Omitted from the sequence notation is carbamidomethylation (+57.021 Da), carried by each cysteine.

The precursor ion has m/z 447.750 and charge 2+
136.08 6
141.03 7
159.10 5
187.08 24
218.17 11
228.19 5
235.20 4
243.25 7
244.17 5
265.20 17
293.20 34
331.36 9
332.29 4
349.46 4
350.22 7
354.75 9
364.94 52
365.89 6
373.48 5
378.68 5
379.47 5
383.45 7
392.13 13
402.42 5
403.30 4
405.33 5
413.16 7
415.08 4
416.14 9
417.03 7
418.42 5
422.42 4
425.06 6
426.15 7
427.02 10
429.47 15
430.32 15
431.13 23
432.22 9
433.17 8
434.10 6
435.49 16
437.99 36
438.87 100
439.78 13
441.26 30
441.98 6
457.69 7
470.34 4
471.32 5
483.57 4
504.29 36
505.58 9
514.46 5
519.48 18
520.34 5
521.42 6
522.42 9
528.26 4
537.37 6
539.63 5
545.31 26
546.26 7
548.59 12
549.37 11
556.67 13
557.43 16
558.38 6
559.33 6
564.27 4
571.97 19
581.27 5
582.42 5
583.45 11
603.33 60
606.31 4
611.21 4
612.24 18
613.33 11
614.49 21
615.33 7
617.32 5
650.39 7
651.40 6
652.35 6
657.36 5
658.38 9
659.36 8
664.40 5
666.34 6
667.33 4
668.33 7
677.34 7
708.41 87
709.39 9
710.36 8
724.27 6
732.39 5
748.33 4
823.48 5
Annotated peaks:
218.17 y2 +AK
331.36 y3 +I
545.31 y5 +TL
708.41 y6 +Y
354.75 y6^2
823.48 y7 +D
187.08 b2 +AD
350.22 b3 +Y
564.27 b5 +TL
677.34 b6 +I
748.33 b7 +A
159.10 a2
438.87 precursor-18^2
136.08 immonium Y
709.39 y6+i
Proposed peptide: ADYTLIAK (0.99)
Formula: C41H67N9O13; Calculated mass: 893.4858 Da; Matched intensity: 26%; Cleavages seen: 6 of 7; Precursor neutral mass: 893.485 Da; Residues whose order the peaks leave open: T4-L5

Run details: The analysed material came from Magallana gigas. Experimental condition: material: gill mitochondria; extract: phosphoprotein-enriched mitochondrial proteins. Digest: trypsin. Fragments were measured at unit resolution, so match them within 0.5 m/z.